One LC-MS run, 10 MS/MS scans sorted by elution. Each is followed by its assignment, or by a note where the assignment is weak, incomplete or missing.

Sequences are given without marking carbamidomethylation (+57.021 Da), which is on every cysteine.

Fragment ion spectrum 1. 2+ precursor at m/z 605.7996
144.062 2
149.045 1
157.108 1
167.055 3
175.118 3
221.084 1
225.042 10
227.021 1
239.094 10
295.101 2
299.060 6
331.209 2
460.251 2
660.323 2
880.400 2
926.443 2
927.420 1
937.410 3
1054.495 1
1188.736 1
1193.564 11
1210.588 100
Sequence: RQHEAEEGVR
ID confidence: strong, 90%
Error: -0.3 ppm
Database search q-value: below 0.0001
What each peak is: precursor (1210.588), b8 (937.410), y1 (175.118), y6 (660.323), b7 (880.400), y4 (460.251), y3 (331.209), y8 (926.443), y1-H2O (157.108), y9 (1054.495)

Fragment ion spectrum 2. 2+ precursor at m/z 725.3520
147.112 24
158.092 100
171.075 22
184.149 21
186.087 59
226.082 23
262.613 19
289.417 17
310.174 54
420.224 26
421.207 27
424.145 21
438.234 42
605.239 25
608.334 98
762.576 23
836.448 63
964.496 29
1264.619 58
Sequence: NAGNEQDLGIQYK
ID confidence: very strong, 99%
Error: -0.1 ppm
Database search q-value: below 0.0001
What each peak is: a2 (158.092), y5 (608.334), y7 (836.448), b2 (186.087), y11 (1264.619), y2 (310.174), y3 (438.234), y3-NH3 (421.207), y3-H2O (420.224), y1 (147.112), b3-NH3 (226.082)

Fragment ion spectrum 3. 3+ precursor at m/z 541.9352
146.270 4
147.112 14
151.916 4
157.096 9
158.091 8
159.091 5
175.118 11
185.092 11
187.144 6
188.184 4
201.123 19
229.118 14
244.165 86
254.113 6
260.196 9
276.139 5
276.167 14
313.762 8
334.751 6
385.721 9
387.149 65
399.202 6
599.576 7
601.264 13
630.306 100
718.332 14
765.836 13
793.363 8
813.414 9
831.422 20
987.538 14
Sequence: SPPSYSVLYPSSDPK
ID confidence: strong, 90%
Error: +0.6 ppm
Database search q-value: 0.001
What each peak is: y6 (630.306), y2 (244.165), int PSSD (387.149), b8 (831.422), y1 (147.112), b7 (718.332), b6-H2O (601.264), b2 (185.092), a2 (157.096), b8-H2O (813.414), y7 (793.363)

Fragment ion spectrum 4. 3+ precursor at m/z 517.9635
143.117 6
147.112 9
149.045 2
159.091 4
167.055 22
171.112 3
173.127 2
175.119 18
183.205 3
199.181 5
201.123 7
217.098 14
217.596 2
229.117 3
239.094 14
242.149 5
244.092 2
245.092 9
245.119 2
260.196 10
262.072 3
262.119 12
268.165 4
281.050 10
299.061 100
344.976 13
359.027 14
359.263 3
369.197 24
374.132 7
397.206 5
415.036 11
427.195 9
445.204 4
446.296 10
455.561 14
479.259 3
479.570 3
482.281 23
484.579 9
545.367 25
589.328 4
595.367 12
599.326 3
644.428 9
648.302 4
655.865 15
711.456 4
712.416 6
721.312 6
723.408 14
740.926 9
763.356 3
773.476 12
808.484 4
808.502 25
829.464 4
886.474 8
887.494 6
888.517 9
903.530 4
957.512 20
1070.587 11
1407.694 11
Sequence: AGLLRPDYALLGHR
ID confidence: very strong, 99%
Error: +0.3 ppm
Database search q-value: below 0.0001
What each peak is: y3 (369.197), y4 (482.281), b9 (957.512), y1 (175.119), y11++ (655.865), b7 (723.408), y5 (595.367), b10 (1070.587), y13++ (740.926), b8 (886.474), y12++ (712.416), b3 (242.149), y7 (829.464), y10++ (599.326), b9++ (479.259)

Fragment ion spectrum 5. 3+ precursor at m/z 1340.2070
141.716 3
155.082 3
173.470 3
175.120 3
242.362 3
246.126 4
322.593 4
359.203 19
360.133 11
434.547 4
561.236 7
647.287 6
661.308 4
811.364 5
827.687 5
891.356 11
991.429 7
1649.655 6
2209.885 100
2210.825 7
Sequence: AQCIYTGGSSYTCSCLPGFSGDGQACQDVDECQPSR
ID confidence: weak, 60%
What each peak is: y20 (2209.885), y3 (359.203), y7 (891.356), b3 (360.133), y14 (1649.655), y5 (647.287), y1 (175.120), int PG (155.082)

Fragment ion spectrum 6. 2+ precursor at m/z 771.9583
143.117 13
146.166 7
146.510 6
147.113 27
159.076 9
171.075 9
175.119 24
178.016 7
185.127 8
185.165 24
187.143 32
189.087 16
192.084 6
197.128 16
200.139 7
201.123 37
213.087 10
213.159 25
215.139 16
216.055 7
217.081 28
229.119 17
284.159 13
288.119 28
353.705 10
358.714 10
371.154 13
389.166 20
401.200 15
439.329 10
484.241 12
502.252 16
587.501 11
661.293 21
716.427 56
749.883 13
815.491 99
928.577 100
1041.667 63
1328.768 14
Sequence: ITSEALLVTQQLVK
ID confidence: strong, 90%
Error: -0.5 ppm
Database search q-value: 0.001
What each peak is: y8 (928.577), y7 (815.491), y9 (1041.667), y6 (716.427), int VT (201.123), a2 (187.143), int SEA (288.119), int SE (217.081), y1 (147.113), int LV (213.159), int LV-CO (185.165), int TSEA (389.166), b2 (215.139), int TS (189.087), b5 (502.252), b2-H2O (197.128), int SEAL (401.200), y12 (1328.768), b3-H2O (284.159), b5-H2O (484.241), int TS-H2O (171.075), int AL (185.127)

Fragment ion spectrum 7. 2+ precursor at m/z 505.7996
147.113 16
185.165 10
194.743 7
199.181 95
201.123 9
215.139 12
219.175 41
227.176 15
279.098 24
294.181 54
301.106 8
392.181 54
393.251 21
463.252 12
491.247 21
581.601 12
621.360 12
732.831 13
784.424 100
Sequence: LLYDIVFK
ID confidence: very strong, 99%
Error: -0.2 ppm
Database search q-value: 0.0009
What each peak is: y6 (784.424), a2 (199.181), y2 (294.181), int LYD (392.181), int YD (279.098), int YDIV (491.247), y3 (393.251), y1 (147.113), b2 (227.176), y5 (621.360)

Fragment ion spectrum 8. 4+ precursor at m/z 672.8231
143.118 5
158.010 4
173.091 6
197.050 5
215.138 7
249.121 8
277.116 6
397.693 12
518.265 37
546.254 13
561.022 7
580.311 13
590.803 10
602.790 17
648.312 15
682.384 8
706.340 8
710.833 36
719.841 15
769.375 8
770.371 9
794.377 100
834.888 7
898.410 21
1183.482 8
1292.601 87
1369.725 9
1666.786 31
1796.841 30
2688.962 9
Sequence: TLLHDMDAGHLSFVEEVFENQTR
ID confidence: strong, 90%
Error: -0.6 ppm
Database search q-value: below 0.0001
What each peak is: y6 (794.377), y4 (518.265), b13-H2O++ (710.833), b15 (1666.786), b16++ (898.410), b11++ (602.790), b13++ (719.841), b10++ (546.254), b5 (580.311), y6++ (397.693), int FE-CO (249.121), b14++ (769.375), b2 (215.138), int FE (277.116)

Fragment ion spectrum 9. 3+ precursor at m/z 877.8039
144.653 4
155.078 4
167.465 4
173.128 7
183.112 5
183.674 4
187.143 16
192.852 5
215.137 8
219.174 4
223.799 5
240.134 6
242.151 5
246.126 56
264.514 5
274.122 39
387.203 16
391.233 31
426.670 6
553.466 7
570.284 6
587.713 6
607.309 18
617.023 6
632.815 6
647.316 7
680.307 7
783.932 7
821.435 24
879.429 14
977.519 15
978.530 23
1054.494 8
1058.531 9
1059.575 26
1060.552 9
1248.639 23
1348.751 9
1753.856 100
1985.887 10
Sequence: CIIVEEGKEILVGDVGVTITDPFK
ID confidence: strong, 90%
Error: +0.8 ppm
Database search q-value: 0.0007
What each peak is: a2 (246.126), b2 (274.122), y3 (391.233), y10-NH3 (1059.575), y7 (821.435), y12 (1248.639), y5 (607.309), int TI-CO (187.143), b3 (387.203), y9 (977.519), b9 (1058.531), int TI (215.137)

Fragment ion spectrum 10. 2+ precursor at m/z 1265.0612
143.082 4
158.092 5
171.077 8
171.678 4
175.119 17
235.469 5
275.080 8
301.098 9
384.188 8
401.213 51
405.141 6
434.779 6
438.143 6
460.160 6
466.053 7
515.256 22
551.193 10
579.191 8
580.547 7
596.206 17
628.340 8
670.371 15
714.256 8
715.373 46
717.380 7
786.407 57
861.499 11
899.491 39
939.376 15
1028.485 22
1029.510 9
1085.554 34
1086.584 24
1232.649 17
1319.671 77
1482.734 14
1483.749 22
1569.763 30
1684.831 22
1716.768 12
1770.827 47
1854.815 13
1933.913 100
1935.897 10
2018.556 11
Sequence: GTCNYYSNSYSFWLASLNPER
ID confidence: very strong, 99%
Error: +0.5 ppm
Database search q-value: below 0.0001
What each peak is: y16 (1933.913), y11 (1319.671), y7 (786.407), y3 (401.213), y15 (1770.827), y6 (715.373), y8 (899.491), y13 (1569.763), y4 (515.256), y12 13C (1483.749), b5 (596.206), y1 (175.119), y10 (1232.649), y12 (1482.734), b3-H2O (301.098), y5 (628.340), y3-NH3 (384.188), int CN (275.080), b5-NH3 (579.191), int CNY (438.143), y1-NH3 (158.092)

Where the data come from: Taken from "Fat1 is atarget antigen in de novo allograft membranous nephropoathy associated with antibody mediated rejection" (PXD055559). Species of origin: Homo sapiens. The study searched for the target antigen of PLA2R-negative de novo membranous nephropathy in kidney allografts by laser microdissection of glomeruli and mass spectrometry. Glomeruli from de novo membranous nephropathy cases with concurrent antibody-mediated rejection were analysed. Glomeruli laser-microdissected from 10 µm FFPE kidney sections, heat-extracted, trypsin-digested; nanoLC-ESI-MS/MS on Q Exactive or Orbitrap Exploris 480 with Ultimate 3000 RSLCnano, data-dependent acquisition, label-free. Sample conditions: material: kidney allograft glomeruli (laser-microdissected, FFPE). The peptides result from digestion with trypsin.